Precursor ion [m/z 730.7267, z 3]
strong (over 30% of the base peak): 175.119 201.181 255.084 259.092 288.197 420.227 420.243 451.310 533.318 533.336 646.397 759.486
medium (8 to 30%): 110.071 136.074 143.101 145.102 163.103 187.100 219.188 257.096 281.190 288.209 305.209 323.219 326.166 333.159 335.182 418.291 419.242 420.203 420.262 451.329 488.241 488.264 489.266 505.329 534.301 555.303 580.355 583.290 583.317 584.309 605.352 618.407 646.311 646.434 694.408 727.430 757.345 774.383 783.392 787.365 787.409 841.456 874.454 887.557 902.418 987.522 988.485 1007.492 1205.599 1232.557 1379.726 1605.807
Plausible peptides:
1. (itraq8)-DIILAGTSQNVQNEDLR: 99%
Mods: an iTRAQ 8-plex tag on the N-terminus
Explained intensity: 26%
Bond coverage: 9 of 16
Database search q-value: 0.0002
Taxon: Arachis hypogaea
Fragment matches: 175.119 -> y1, 288.209 -> y2, 646.311 -> y5, 774.383 -> y6, 420.243 -> b1, 533.318 -> b2, 646.397 -> b3, 759.486 -> b4, 887.557 -> b6, 757.345 -> y6-NH3, 505.329 -> a2, 618.407 -> a3

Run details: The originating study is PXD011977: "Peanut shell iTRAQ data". The sample analysed here came from Arachis hypogaea. Recorded for this sample: run type: fraction series; material: shell; extract: high-pH reversed-phase peptide fraction; itraq channels: mixed treatment conditions. Digestion enzyme: trypsin. Spectrometer: TripleTOF 5600.